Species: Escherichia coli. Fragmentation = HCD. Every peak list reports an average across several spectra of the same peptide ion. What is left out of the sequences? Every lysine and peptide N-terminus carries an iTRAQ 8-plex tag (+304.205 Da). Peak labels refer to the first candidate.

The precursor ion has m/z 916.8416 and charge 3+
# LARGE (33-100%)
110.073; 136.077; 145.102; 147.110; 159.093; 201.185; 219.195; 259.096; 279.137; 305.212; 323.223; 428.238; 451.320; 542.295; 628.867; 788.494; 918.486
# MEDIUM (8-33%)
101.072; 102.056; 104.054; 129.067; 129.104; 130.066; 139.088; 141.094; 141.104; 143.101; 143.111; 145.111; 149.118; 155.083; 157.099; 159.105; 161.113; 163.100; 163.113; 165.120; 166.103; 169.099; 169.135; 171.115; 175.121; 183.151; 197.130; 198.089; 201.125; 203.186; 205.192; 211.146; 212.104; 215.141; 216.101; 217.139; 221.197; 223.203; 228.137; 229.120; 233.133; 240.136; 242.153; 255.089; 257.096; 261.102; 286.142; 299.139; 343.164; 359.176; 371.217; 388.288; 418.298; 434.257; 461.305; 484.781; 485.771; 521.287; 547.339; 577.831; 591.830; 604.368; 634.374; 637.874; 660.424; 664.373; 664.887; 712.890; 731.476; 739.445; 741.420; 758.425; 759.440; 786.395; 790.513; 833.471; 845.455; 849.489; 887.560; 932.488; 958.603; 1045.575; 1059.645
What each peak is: y2 (279.137) | y12^2 (845.455) | b1 (434.257) | b2 (547.339) | b3 (660.424) | b4 (731.476) | b5 (788.494) | b6 (887.560) | b7 (958.603) | b8 (1059.645) | imm(E) (102.056) | imm(M) (104.054) | imm(Y) (136.077) | tag ion (305.212)
Top candidate: ELLAGVATNTAYLDGLMKPY 0.90
PTMs: only the fixed ones
Calculated monoisotopic mass: 2747.5029 Da
Matched intensity: 17%
Cleavages seen: 9 of 19
Order not shown by the fragments: N9-K18, P19-Y20